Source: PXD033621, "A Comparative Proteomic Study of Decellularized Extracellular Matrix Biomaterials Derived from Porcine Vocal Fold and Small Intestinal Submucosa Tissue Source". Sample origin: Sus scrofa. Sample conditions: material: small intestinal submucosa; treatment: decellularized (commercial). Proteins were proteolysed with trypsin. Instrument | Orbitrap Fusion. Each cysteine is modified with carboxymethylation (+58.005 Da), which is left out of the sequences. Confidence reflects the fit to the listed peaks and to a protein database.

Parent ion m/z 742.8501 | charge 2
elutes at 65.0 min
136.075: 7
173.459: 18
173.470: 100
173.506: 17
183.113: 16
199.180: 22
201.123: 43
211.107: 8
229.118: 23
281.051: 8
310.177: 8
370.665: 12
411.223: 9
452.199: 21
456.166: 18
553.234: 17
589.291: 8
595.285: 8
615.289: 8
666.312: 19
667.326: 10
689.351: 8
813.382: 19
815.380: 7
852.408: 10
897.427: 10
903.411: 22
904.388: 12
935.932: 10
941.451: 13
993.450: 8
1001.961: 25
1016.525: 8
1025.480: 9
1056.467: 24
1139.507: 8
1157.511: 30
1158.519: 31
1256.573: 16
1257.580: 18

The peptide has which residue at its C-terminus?
K, that is, lysine.

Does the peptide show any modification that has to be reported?
The answer is no.

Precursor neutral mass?
1483.686 Da, which is the difference m/z − 1.00728 multiplied by 2.

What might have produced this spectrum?
EVVTDQFLCSGTK (prob. 99%)

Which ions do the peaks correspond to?
201.123 -> a2, 1158.519 -> y10 iso1, 1157.511 -> y10, 1056.467 -> y9, 229.118 -> b2, 813.382 -> y7, 666.312 -> y6, 1257.580 -> y11 iso1, 553.234 -> y5, 1256.573 -> y11, 941.451 -> y8, 411.223 -> b4-H2O, 1139.507 -> y10-H2O, 211.107 -> b2-H2O, 310.177 -> b3-H2O

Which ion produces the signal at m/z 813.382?
m/z 813.382 is y7: the last 7 residues (FLCSGTK), charge 1+.

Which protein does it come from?
Complement C2 (A0A8D1LBH8), residues 759 to 771; the same sequence is also encoded elsewhere (other genes: 11).

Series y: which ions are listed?
y5, y6, y7, y8, y9, y10 and y11.